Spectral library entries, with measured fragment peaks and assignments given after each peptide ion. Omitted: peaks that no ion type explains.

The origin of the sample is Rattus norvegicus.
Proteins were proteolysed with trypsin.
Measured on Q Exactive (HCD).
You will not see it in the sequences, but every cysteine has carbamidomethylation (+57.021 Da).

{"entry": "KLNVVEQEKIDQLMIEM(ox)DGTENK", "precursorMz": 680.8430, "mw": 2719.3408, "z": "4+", "mzs": [939.3708, 663.2937, 1052.4535, 810.3302, 554.3669, 548.2676, 875.3702, 769.4318, 261.1553, 921.3545, 712.8887, 455.2982, 683.4047, 940.5152, 244.0932, 746.3286, 988.4633, 357.1761, 834.9532, 147.1129, 243.1333, 648.8571, 1068.5962, 811.4672, 215.1400, 704.3808, 390.1963], "intensities": [100, 84, 78, 64, 59, 57, 46, 45, 43, 36, 35, 34, 31, 28, 28, 26, 26, 24, 23, 20, 20, 20, 17, 16, 15, 14, 14], "ann": ["y8", "y6", "y9", "y7", "b5", "y5", "y8-CH4SO", "b13^2", "y2", "y8-H2O", "b12^2", "b4", "b6", "b8", "int(DQ)", "y7-CH4SO", "y9-CH4SO", "int(VEQ)", "b14^2", "y1", "int(IE)", "b11^2", "b9", "b7", "int(IE-CO)", "b12-NH3^2", "y3"]}
Conf.: firm

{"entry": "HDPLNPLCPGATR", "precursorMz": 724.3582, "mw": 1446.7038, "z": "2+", "mzs": [253.0930, 1195.6241, 871.4474, 985.4773, 325.1877, 175.1193, 501.2784, 211.1432, 661.3063, 1310.6428, 577.2748, 235.0831, 183.1496, 225.0986, 463.2313], "intensities": [100, 71, 37, 13, 10, 9, 8, 6, 6, 6, 6, 5, 4, 4, 3], "ann": ["b2", "y11", "y8", "y9", "int(PLN)", "y1", "y5", "int(PL)", "y6", "y12", "b5", "b2-H2O", "int(PL-CO)", "a2", "b4"]}
Conf.: firm

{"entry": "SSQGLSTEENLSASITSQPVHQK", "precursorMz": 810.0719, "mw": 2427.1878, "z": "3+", "mzs": [608.3529, 924.4892, 1124.5995, 1282.6686, 360.1509, 823.4408, 412.2293, 171.1130, 1195.6412, 216.0984, 1037.5751, 445.2397, 473.2358, 258.1454, 147.1130, 186.0875, 342.1405, 299.1708, 175.0712, 719.3844, 147.0764, 455.2228], "intensities": [100, 89, 66, 65, 55, 44, 44, 37, 35, 27, 26, 22, 22, 22, 19, 19, 16, 16, 15, 15, 14, 13], "ann": ["y5", "y8", "y10", "y12", "b4", "y7", "y3", "int(GL)", "y11", "int(SQ)", "y9", "a5", "b5", "y2-NH3", "y1", "int(QG)", "b4-H2O", "int(QGL)", "b2", "y6-NH3", "a2", "b5-H2O"]}
Conf.: firm

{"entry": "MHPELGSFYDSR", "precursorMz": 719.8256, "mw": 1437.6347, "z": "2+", "mzs": [1170.5437, 269.1065, 262.1514, 241.1104, 175.1189, 831.3641, 1073.4939], "intensities": [100, 82, 33, 17, 9, 8, 6], "ann": ["y10", "b2", "y2", "a2", "y1", "y7", "y9"]}
Conf.: firm

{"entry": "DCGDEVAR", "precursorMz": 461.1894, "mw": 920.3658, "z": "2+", "mzs": [646.3152, 175.1189, 474.2659, 246.1557, 589.2927, 345.2238, 248.0697, 276.0643, 158.0926], "intensities": [100, 53, 32, 22, 21, 19, 16, 14, 9], "ann": ["y6", "y1", "y4", "y2", "y5", "y3", "a2", "b2", "y1-NH3"]}
Conf.: firm

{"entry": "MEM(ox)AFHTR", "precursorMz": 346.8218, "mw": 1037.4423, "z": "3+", "mzs": [175.1190, 233.0958, 261.0905, 158.0922, 413.2245, 276.1648, 631.3320], "intensities": [100, 95, 61, 40, 34, 25, 25], "ann": ["y1", "a2", "b2", "y1-NH3", "y3", "y2", "y5"]}
Conf.: good